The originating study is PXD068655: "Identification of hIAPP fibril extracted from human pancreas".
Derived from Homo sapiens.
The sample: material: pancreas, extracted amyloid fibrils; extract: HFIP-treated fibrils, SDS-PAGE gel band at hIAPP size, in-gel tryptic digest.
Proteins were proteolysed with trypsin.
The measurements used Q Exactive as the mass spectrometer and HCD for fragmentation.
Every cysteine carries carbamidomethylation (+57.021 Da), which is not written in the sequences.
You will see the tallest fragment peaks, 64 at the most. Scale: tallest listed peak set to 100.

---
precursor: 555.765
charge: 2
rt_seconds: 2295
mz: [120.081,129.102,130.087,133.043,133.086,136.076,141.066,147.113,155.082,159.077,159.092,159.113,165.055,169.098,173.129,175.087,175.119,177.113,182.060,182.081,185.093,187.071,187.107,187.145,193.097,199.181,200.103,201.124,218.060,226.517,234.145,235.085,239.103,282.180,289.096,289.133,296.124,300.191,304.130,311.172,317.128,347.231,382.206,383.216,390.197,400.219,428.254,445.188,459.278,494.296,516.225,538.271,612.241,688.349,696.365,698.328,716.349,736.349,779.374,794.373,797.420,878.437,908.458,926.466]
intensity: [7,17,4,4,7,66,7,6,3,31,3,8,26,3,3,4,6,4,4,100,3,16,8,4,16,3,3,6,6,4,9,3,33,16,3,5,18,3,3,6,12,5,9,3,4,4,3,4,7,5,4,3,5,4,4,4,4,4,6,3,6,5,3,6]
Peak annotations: y1 = 182.08; y2 = 239.10; y3 = 296.12; y6 = 612.24; b2 = 187.11; b3 = 300.19; b5 = 428.25; b8 = 716.35; b2-H2O = 169.10; b3-H2O = 282.18; b8-H2O = 698.33; a2 = 159.11; a8 = 688.35; internal SL-CO = 173.13; internal AGA = 200.10; internal SL = 201.12; internal CG = 218.06; internal GAC = 289.10; internal CGV = 317.13; immonium C(cam) = 133.04; immonium Y = 136.08
Interpretation: VSLAGACGVGGY
Estimated probability: 0.99
Not ruled out: none found
Calculated monoisotopic mass: 1109.5175 Da | Species: Homo sapiens | Precursor neutral mass: 1109.515 Da | Stretches of unproven order: V1-S2, A4-G5, C7-G8